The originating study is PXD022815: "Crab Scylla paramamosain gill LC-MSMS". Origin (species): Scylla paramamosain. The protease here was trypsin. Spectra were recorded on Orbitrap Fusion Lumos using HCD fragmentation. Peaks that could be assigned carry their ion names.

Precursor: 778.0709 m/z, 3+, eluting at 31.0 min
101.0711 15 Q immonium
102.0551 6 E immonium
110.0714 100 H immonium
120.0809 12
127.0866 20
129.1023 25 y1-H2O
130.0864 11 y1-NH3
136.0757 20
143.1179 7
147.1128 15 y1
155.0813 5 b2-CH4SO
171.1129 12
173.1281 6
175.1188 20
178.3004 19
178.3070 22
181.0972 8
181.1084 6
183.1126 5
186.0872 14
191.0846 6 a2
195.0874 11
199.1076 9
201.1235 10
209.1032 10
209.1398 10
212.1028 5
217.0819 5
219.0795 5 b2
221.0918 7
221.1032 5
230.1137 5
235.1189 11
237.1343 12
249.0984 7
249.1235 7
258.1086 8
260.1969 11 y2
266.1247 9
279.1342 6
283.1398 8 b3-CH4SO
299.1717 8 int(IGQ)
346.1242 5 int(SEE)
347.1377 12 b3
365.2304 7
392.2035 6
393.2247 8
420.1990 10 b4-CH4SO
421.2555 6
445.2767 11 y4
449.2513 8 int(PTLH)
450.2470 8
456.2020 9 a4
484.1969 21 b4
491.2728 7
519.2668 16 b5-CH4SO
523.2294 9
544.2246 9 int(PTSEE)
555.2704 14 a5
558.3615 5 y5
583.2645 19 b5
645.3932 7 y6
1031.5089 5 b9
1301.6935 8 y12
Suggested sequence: M[+15.9949]AQHVPTLHPTSEELSIGQIK [confident]
Modifications: oxidation on M1 | Theoretical neutral mass: 2331.1893 Da | Cleavages seen: 10 of 20 | Protein: small monomeric GTPase (O3P69_004901, A0AAW0UFJ5) | Protein positions: 45-65 | Protein's organism: Scylla paramamosain | Observed mass: 2331.191 Da | Order taken from the database: M1-A2, P6-H9, P10-L15, G18-Q19